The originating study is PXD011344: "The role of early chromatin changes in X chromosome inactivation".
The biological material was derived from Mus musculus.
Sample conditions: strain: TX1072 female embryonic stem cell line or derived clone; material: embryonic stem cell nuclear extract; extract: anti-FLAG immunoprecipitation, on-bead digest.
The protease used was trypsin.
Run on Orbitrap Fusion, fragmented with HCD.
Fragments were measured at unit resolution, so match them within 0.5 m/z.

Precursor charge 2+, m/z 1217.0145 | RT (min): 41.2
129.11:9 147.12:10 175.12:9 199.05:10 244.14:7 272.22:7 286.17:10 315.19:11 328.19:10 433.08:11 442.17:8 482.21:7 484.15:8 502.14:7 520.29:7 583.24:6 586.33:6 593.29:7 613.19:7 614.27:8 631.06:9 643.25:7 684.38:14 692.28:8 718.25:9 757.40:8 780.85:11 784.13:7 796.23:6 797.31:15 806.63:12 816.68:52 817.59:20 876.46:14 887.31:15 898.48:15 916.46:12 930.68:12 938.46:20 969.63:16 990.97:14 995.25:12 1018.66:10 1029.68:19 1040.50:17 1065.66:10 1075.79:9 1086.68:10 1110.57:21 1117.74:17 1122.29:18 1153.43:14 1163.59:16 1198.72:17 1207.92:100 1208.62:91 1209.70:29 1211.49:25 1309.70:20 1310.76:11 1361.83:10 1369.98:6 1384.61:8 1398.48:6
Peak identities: prec-H2O++ at 1207.92; y12+ at 1208.62; y12+ M+1 at 1209.70; y12-H3PO4+ at 1110.57; y13+ at 1309.70; b9+ at 938.46; y10+ at 1040.50; y9+ at 969.63; y7+ at 797.31; y8+ at 898.48; y6+ at 684.38; b10+ at 995.25; y3+ at 315.19; b4+ at 433.08; y13+ M+1 at 1310.76; y1+ or a2+ at 147.12; b3-H2O+ at 286.17; y21++ at 1065.66; y1-H2O+ at 129.11; b7-H2O+ at 718.25; b2+ at 175.12; b5+ at 520.29; y4+ at 482.21; b5-H2O+ at 502.14; y5+ at 583.24; y6-H3PO4+ at 586.33
Peptide: SSEESESDSGETPAAATLTTS[Phospho]PAK
Est. probability: 98%
Not ruled out: none
Mods: phosphorylation on S21 | Chemical formula: C94H154N25O48P | Precursor mass error: +1.2 ppm | Intensity explained: 51% | Cleavages seen: 16 of 23 | Species: Mus musculus | Observed mass: 2432.014 Da | Residues the ladder does not order: E6-S9, P13-A14, P22-K24